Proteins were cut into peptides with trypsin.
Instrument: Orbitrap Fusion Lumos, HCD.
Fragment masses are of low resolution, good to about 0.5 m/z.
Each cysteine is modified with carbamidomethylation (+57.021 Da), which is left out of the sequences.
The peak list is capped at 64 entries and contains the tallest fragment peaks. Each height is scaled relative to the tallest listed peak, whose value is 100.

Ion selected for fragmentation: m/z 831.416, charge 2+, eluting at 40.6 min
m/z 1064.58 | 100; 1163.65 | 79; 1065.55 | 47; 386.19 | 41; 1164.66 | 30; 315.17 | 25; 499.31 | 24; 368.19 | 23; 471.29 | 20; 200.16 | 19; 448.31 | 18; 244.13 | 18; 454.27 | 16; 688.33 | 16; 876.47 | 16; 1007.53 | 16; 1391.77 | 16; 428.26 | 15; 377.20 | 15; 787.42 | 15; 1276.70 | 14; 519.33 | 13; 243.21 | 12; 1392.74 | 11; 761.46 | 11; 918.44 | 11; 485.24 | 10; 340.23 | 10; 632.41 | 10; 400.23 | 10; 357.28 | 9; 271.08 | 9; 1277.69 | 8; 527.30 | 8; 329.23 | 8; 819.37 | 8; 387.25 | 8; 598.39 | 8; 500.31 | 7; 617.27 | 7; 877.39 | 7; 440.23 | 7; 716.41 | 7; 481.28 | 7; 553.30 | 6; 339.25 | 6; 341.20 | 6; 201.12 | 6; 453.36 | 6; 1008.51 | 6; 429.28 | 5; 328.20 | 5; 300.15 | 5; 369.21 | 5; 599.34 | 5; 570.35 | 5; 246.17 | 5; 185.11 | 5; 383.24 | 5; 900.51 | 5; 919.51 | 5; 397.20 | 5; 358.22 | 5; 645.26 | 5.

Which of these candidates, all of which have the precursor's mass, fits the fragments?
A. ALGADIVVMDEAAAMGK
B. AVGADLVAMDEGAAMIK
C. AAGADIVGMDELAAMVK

The answer is AAGADIVGMDELAAMVK, option C. Matched fragment ions of the b and y series: 2 for A, 1 for B and 17 for C.

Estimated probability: 99%
Identified fragments: b_3 = 200.16, a_4 = 243.21, y_2 = 246.17, b_4 = 271.08, b_5-H2O = 368.19, y_3 = 377.20, b_5 = 386.19, b_5 13C = 387.25, y_4 = 448.31, a_6 = 471.29, b_6-H2O = 481.28, b_6 = 499.31, b_6 13C = 500.31, y_5 = 519.33, a_7 = 570.35, b_7 = 598.39, y_6 = 632.41, y_7 = 761.46, y_8 = 876.47, y_8 13C = 877.39, y_9 = 1007.53, y_9 13C = 1008.51, y_10 = 1064.58, y_10 13C = 1065.55, y_11 = 1163.65, y_11 13C = 1164.66, y_12 = 1276.70, y_12 13C = 1277.69, y_13 = 1391.77, y_13 13C = 1392.74